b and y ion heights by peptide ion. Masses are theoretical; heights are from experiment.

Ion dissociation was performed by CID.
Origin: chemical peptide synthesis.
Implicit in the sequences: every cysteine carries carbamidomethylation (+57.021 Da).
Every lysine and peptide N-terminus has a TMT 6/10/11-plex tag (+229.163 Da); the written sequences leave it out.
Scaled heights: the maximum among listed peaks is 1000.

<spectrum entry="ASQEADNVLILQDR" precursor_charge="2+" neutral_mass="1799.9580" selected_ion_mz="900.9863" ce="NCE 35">
<mzs>290.146 301.207 388.239 418.204 516.298 531.289 644.373 645.341 716.378 757.457 831.405 856.525 945.448 970.568 1044.516 1085.595 1156.632 1157.600 1270.684 1285.675 1383.768 1413.733 1500.765 1511.827 1626.854</mzs>
<intensities>10 80 70 60 130 220 160 340 110 170 970 70 210 1000 310 140 360 490 370 170 130 60 240 40 420</intensities>
<ann>"y2" "b1" "b2" "y3" "b3" "y4" "y5" "b4" "b5" "y6" "b6" "y7" "b7" "y8" "b8" "y9" "y10" "b9" "b10" "y11" "b11" "y12" "y13" "b12" "b13"</ann>
</spectrum>

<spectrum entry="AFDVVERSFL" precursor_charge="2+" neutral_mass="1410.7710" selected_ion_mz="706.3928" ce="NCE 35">
<mzs>279.170 301.207 448.276 522.303 523.795 563.303 567.311 640.845 651.346 662.371 750.414 761.440 849.483 890.482 964.510 1111.578</mzs>
<intensities>10 100 70 210 260 1000 140 210 60 230 80 270 890 270 110 170</intensities>
<ann>"y2" "b1" "b2" "y4" "b7 2+" "b3" "b8 2+" "b9 2+" "y5" "b4" "y6" "b5" "y7" "b6" "y8" "y9"</ann>
</spectrum>

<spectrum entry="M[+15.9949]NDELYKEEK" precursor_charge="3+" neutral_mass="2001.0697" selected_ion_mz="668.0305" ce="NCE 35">
<mzs>376.276 377.206 496.313 505.318 577.845 606.275 634.361 684.865 698.908 735.318 749.387 756.422 813.443 848.402 991.619</mzs>
<intensities>50 10 40 40 50 70 180 20 390 30 30 30 120 1000 20</intensities>
<ann>"y1" "b1" "y4 2+" "y2" "y5 2+" "b3" "y3" "b7 2+" "y7 2+" "b4" "b8 2+" "y8 2+" "y9 2+" "b5" "y4"</ann>
</spectrum>